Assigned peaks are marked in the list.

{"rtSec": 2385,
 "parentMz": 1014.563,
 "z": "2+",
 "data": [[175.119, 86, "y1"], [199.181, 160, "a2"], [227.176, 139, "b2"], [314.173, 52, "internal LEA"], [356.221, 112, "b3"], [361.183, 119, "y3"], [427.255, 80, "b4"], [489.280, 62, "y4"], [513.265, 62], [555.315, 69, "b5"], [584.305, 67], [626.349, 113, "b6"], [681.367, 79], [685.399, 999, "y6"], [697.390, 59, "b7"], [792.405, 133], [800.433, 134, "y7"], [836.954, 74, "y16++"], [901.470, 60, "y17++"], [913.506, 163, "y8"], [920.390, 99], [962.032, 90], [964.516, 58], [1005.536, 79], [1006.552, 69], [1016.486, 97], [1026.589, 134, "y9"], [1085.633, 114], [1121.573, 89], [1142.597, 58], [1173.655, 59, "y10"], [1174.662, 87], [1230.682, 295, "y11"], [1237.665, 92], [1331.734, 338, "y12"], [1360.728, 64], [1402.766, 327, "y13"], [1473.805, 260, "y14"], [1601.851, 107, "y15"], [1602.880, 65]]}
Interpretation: LLEAQAATGFLLDPVKGER - 99%
PTMs: none; Calculated monoisotopic mass: 2027.1051 Da; Protein match: Plectin (PLEC, Q15149); Taxon: Homo sapiens; Neutral mass: 2027.111 Da; Order taken from the database: P14-V15, G17-E18

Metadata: This one is from Homo sapiens. Experimental condition: run type: fraction series; strain: Hep3B; material: cells; health: hepatocellular carcinoma; method: Q Exactive, data-dependent LC-MS/MS; fraction: fraction 13. Fragmentation used: HCD.